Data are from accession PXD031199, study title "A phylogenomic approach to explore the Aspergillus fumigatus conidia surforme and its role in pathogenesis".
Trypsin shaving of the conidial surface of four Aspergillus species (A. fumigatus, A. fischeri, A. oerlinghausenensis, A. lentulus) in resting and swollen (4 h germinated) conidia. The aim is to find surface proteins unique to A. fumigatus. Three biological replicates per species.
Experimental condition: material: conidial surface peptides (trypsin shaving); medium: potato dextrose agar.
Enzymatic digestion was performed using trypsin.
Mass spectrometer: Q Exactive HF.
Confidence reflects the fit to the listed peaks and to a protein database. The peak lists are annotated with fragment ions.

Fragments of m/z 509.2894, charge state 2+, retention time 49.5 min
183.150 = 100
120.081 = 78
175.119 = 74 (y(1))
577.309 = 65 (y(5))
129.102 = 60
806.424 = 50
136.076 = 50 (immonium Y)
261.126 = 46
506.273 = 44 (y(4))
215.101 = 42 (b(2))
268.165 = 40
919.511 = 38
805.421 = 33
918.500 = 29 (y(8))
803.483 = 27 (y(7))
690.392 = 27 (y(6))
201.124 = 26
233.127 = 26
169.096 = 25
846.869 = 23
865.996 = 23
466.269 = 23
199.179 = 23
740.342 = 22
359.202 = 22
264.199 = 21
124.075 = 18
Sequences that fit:
#1 VDLLAPYAR (prob. 0.99)
Monoisotopic mass: 1016.5655 Da
Mass error: -1.2 ppm
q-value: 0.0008
Cleavage: one end was not made by the enzyme